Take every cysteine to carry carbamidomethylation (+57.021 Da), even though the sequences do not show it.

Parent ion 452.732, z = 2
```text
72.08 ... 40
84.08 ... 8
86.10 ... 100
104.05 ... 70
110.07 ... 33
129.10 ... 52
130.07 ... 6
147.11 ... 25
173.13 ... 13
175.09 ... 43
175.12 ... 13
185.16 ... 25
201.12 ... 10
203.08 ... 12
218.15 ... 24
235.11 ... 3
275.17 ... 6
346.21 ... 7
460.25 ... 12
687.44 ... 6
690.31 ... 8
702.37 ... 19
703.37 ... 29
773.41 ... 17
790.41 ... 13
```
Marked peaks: 147.11: y1 | 275.17: y3 | 346.21: y4 | 702.37: y7 | 773.41: y8 | 203.08: b2 | 129.10: y1-H2O | 175.09: a2 | 84.08: immonium K-NH3 | 86.10: immonium L/I | 104.05: immonium M
Candidates, best first:
1) MANELAAGK (confidence 0.99)
Calculated mass: 903.4484 Da; Cleavages seen: 5 of 8; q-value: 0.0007; Neutral mass: 903.449 Da; Residues the ladder does not order: N3-L5, A7-G8

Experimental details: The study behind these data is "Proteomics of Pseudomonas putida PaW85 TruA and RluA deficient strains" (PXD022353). The sample comes from Pseudomonas putida KT2440. The enzyme used for digestion was trypsin. Run on LTQ Orbitrap XL.